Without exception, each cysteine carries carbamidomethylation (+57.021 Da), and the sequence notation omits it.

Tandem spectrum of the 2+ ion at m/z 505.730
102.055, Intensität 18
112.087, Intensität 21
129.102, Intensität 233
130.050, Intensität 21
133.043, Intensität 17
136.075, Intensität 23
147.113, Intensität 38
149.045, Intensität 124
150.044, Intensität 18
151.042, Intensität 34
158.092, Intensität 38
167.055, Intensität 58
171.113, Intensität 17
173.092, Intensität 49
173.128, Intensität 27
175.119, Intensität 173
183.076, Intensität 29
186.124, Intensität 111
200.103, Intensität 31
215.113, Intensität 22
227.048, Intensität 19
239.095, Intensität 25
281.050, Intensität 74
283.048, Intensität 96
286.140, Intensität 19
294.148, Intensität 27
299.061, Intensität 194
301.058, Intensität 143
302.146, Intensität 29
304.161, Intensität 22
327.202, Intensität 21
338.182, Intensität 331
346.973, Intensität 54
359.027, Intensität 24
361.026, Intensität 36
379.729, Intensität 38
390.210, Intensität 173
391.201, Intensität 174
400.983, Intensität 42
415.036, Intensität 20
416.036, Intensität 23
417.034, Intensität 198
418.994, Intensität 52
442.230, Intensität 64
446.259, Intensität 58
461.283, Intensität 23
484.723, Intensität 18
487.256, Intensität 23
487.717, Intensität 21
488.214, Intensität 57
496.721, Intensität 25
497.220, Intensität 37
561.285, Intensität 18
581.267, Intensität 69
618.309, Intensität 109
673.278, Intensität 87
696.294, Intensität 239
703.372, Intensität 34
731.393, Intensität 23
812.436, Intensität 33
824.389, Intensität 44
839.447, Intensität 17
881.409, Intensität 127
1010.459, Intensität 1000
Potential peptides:
* (ac)-SGKDQDYR, probability 99%
Modified residues: acetylation on the N-terminus; Molecular formula: C41H63N13O17; Intensity explained: 45%; Measured neutral mass: 1009.445 Da
Ion assignments: [(102.055, "a1"), (112.087, "imm R-NH3"), (130.050, "b1"), (136.075, "imm Y"), (158.092, "y1-NH3"), (175.119, "y1"), (338.182, "y2"), (496.721, "parent-H2O^2"), (497.220, "parent-NH3^2"), (581.267, "y4"), (673.278, "b6"), (696.294, "y5"), (824.389, "y6"), (881.409, "y7"), (1010.459, "parent")]

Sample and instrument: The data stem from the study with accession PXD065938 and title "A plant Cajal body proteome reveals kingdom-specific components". The sample derives from Nicotiana benthamiana. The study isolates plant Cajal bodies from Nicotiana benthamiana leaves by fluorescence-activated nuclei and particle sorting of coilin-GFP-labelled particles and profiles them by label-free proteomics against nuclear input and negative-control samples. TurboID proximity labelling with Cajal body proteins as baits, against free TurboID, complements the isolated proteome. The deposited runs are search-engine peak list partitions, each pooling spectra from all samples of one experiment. Experimental condition: material: leaf nuclear fractions and isolated Cajal bodies; extract: fluorescence-activated sorted nuclei and particles, crosslink reversed; method: label-free, Orbitrap Exploris 480, top20 HCD; pooled peak list. The proteins had been digested by trypsin. Peaks come from MaxQuant's processed lists, in which most multiply charged fragments are given as 1+.